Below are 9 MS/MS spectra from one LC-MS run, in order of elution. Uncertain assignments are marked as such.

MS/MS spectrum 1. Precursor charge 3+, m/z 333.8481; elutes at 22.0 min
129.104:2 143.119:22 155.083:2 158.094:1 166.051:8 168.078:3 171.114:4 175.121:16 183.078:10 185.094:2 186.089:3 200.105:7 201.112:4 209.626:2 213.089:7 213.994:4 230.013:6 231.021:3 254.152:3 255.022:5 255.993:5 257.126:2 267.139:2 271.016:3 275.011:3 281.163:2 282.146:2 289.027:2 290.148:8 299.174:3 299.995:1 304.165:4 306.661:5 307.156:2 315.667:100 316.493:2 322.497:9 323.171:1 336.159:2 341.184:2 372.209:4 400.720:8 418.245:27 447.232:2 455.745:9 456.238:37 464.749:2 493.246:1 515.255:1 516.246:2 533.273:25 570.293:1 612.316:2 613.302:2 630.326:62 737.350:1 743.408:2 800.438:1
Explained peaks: 175.121: y1; 290.148: y2; 418.245: y3; 209.626: y3++; 533.273: y4; 267.139: y4++; 630.326: y5; 315.667: y5++; 743.408: y6; 372.209: y6++; 800.438: y7; 400.720: y7++; 464.749: y8++; 200.105: b2; 257.126: b3; 158.094: y1-NH3; 201.112: y3-NH3++; 516.246: y4-NH3; 612.316: y5-H2O; 613.302: y5-NH3; 306.661: y5-H2O++; 307.156: y5-NH3++; 455.745: y8-H2O++; 456.238: y8-NH3++; 183.078: b2-NH3; 143.119: internal GL-CO; 171.114: internal GL; 185.094: internal PD-CO; 186.089: internal QG; 213.089: internal PD; 299.174: internal QGL; 341.184: internal PDK
Likeliest peptide: AQGLPDKDR
How sure: almost certain, 99%
Share of listed intensity explained: 83%

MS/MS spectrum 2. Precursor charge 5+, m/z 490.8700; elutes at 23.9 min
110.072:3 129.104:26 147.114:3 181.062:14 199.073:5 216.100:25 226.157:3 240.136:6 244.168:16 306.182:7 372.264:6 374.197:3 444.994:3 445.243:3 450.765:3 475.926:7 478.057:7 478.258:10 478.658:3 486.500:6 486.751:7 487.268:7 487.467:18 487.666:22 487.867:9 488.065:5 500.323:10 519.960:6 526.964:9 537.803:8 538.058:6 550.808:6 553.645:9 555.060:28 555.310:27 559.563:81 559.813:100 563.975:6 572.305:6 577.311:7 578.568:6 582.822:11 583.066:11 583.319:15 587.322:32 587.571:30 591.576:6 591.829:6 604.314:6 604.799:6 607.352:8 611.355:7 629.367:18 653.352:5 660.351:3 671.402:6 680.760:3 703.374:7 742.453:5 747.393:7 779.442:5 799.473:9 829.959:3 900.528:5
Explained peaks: 147.114: y1; 244.168: y2; 372.264: y3; 500.323: y4; 629.367: y5; 742.453: y6; 799.473: y7; 900.528: y8; 450.765: y8++; 607.352: y11++; 671.402: y12++; 779.442: y14++; 519.960: y14+++; 829.959: y15++; 553.645: y15+++; 216.100: b2; 129.104: y1-H2O; 226.157: y2-H2O; 611.355: y5-H2O; 306.182: y5-H2O++; 199.073: b2-NH3; 487.268: precursor-H2O^5; 487.467: precursor-NH3^5; 487.666: precursor-NH3^5 isotope; 487.867: precursor-NH3^5 2nd isotope; 488.065: precursor-NH3^5 3rd isotope
Likeliest peptide: SQSFRSVTSEKGKQTGLEQKPK
How sure: almost certain, 99%
Share of listed intensity explained: 33%

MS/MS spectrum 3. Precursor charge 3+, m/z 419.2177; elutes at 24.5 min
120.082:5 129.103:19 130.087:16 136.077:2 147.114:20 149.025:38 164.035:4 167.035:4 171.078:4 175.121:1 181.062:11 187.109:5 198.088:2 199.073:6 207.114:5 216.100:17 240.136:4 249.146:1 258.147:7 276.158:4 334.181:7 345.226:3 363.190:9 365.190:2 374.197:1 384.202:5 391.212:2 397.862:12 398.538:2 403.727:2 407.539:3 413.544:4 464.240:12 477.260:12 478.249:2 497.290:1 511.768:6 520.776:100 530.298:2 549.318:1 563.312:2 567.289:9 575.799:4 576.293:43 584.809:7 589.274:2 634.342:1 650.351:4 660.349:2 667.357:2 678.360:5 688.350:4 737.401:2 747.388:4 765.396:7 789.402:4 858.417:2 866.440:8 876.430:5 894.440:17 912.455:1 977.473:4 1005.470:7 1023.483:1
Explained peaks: 147.114: y1; 276.158: y2; 363.190: y3; 464.240: y4; 563.312: y5; 403.727: y7++; 477.260: y8++; 520.776: y9++; 584.809: y10++; 216.100: b2; 129.103: y1-H2O; 130.087: y1-NH3; 258.147: y2-H2O; 511.768: y9-H2O++; 575.799: y10-H2O++; 576.293: y10-NH3++; 198.088: b2-H2O; 199.073: b2-NH3; 589.274: b5-NH3; 876.430: b8-NH3; 413.544: precursor-NH3+++; 187.109: internal SV; 391.212: internal SFR; 120.082: immonium F
Likeliest peptide: SQSFRSVTSEK
How sure: almost certain, 99%
Share of listed intensity explained: 61%

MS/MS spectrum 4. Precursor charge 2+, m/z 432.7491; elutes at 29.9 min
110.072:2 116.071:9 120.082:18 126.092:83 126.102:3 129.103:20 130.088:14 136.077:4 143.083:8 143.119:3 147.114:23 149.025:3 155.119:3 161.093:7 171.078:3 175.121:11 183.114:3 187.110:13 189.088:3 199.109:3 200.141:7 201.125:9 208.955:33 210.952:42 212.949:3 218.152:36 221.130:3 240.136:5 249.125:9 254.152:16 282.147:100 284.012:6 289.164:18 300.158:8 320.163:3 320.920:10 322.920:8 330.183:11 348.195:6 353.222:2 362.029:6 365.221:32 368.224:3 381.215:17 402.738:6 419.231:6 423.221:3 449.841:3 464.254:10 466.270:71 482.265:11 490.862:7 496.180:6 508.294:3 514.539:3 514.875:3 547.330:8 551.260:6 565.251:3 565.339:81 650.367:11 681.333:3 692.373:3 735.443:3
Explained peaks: 147.114: y1; 218.152: y2; 365.221: y3; 466.270: y4; 565.339: y5; 300.158: b2; 129.103: y1-H2O; 130.088: y1-NH3; 200.141: y2-H2O; 201.125: y2-NH3; 348.195: y3-NH3; 547.330: y5-H2O; 282.147: b2-H2O; 381.215: b3-H2O; 482.265: b4-H2O; 221.130: internal TF-CO; 249.125: internal TF; 320.163: internal TFA; 419.231: internal VTFA; 120.082: immonium F
Likeliest peptide: [Acetyl]-EKVTFAK
How sure: more likely than not, 80%
Also possible: EK[Acetyl]VTFAK - less likely, 15%
The fragments leave the site open.

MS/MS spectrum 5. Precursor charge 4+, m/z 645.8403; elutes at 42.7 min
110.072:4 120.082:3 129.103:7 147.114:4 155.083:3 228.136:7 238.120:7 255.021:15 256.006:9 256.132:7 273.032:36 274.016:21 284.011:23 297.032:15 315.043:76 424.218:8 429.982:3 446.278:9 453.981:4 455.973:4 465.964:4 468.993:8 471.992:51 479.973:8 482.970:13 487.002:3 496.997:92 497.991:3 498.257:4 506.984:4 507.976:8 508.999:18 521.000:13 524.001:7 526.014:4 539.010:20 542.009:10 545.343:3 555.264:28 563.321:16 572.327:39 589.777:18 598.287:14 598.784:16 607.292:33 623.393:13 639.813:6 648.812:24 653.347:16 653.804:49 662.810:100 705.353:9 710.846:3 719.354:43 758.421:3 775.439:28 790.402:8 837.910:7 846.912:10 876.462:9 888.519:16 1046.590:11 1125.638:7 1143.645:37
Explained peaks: 147.114: y1; 446.278: y4; 545.343: y5; 775.439: y7; 888.519: y8; 1046.590: y10; 1143.645: y11; 572.327: y11++; 653.347: b6; 790.402: b7; 424.218: b8++; 555.264: b10++; 598.784: b11++; 662.810: b12++; 719.354: b13++; 846.912: b16++; 129.103: y1-H2O; 758.421: y7-NH3; 1125.638: y11-H2O; 563.321: y11-H2O++; 589.777: b11-H2O++; 653.804: b12-H2O++; 710.846: b13-NH3++; 837.910: b16-H2O++; 155.083: internal PG; 238.120: internal PGT-H2O; 256.132: internal PGT; 498.257: internal PGTLE; 110.072: immonium H; 120.082: immonium F
Likeliest peptide: [Gln->pyro-Glu]-QRSGLQHGFDSQLPGTLETVNGKK
How sure: almost certain, 99%
Share of listed intensity explained: 47%

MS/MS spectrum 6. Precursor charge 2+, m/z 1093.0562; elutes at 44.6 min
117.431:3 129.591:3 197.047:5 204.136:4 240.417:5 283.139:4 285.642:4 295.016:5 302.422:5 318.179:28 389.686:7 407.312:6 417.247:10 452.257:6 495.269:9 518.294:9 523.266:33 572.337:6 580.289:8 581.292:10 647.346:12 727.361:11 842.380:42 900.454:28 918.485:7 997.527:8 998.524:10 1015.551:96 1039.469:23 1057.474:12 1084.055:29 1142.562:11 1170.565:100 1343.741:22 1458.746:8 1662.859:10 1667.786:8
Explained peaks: 204.136: y2; 318.179: y3; 417.247: y4; 518.294: y5; 647.346: y6; 918.485: y9; 1015.551: y10; 1343.741: y13; 1458.746: y14; 1662.859: y16; 900.454: y17++; 523.266: b5; 580.289: b6; 727.361: b7; 842.380: b8; 1057.474: b10; 1170.565: b11; 1667.786: b16; 997.527: y10-H2O; 998.524: y10-NH3; 1039.469: b10-H2O; 495.269: a5; 1142.562: a11; 1084.055: precursor-H2O++
Likeliest peptide: SGLQHGFDSQLPGTLETVNGK
How sure: almost certain, 99%
Share of listed intensity explained: 89%

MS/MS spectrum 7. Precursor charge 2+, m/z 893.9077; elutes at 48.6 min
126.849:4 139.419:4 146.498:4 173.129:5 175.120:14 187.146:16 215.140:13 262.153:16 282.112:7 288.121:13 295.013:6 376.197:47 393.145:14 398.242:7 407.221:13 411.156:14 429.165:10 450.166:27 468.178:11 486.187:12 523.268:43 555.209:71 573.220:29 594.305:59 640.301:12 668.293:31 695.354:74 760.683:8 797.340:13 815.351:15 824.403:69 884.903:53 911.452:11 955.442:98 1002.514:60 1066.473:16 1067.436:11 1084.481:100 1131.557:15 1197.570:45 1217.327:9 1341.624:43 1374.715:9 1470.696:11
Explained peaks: 175.120: y1; 262.153: y2; 376.197: y3; 523.268: y4; 594.305: y5; 695.354: y6; 824.403: y7; 955.442: y8; 1084.481: y9; 1197.570: y10; 1341.624: y12; 1066.473: y9-H2O; 429.165: b4-NH3; 486.187: b5-NH3; 573.220: b6-NH3; 815.351: b8-NH3; 884.903: precursor-H2O++; 288.121: internal TEG
Likeliest peptide: QSTEGSLEMETAFNSR
How sure: almost certain, 99%
Share of listed intensity explained: 65%

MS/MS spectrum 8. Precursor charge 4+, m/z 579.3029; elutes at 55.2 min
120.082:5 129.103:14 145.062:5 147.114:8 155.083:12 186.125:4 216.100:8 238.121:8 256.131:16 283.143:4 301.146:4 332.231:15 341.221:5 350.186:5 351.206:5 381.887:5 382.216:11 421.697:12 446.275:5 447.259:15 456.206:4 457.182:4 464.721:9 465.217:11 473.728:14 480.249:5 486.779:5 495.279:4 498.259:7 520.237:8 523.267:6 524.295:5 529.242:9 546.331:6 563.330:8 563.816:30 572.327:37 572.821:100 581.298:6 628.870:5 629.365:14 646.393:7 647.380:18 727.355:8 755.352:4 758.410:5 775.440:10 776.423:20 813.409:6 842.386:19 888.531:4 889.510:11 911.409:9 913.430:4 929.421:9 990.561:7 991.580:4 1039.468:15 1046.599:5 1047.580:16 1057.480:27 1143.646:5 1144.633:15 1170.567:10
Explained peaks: 147.114: y1; 332.231: y3; 447.259: y4; 546.331: y5; 647.380: y6; 776.423: y7; 889.510: y8; 990.561: y9; 1047.580: y10; 524.295: y10++; 1144.633: y11; 572.821: y11++; 382.216: y11+++; 629.365: y12++; 145.062: b2; 523.267: b5; 727.355: b7; 842.386: b8; 421.697: b8++; 929.421: b9; 465.217: b9++; 1057.480: b10; 529.242: b10++; 1170.567: b11; 129.103: y1-H2O; 758.410: y7-H2O; 486.779: y9-H2O++; 563.816: y11-H2O++; 911.409: b9-H2O; 456.206: b9-H2O++; 1039.468: b10-H2O; 520.237: b10-H2O++; 155.083: internal PG; 186.125: internal GK; 216.100: internal SQ; 238.121: internal PGT-H2O; 256.131: internal PGT; 498.259: internal PGTLE; 120.082: immonium F
Likeliest peptide: SGLQHGFDSQLPGTLETVN[Deamidated]GKK
How sure: almost certain, 99%
Share of listed intensity explained: 75%

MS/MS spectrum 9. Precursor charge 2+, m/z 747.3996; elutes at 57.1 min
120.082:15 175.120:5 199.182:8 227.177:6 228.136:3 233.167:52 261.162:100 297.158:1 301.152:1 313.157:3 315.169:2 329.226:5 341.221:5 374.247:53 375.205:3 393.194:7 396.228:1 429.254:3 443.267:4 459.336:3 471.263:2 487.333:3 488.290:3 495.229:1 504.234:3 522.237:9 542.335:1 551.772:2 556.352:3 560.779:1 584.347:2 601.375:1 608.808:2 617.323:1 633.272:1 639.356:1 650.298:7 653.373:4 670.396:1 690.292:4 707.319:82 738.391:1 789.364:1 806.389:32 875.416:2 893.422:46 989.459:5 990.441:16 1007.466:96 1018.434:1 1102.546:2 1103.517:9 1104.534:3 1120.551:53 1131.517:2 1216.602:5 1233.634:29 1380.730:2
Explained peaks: 175.120: y1; 393.194: y3; 522.237: y4; 650.298: y5; 707.319: y6; 806.389: y7; 893.422: y8; 1007.466: y9; 504.234: y9++; 1120.551: y10; 560.779: y10++; 1233.634: y11; 617.323: y11++; 261.162: b2; 374.247: b3; 487.333: b4; 601.375: b5; 633.272: y5-NH3; 690.292: y6-NH3; 789.364: y7-NH3; 875.416: y8-H2O; 989.459: y9-H2O; 990.441: y9-NH3; 495.229: y9-H2O++; 1102.546: y10-H2O; 1103.517: y10-NH3; 551.772: y10-H2O++; 1216.602: y11-NH3; 608.808: y11-NH3++; 584.347: b5-NH3; 670.396: b6-H2O; 233.167: a2; 459.336: a4; 738.391: precursor-H2O++; 199.182: internal LL-CO; 227.177: internal LL; 228.136: internal LN; 297.158: internal LNS-H2O; 301.152: internal NSV; 315.169: internal LNS; 341.221: internal LLN; 488.290: internal FLLN; 120.082: immonium F
Likeliest peptide: LFLLNSVGQEMSR
How sure: almost certain, 99%
Share of listed intensity explained: 95%

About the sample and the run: Sample: Homo sapiens. The protein sample was treated with trypsin for digestion. Fragmentation was carried out by HCD.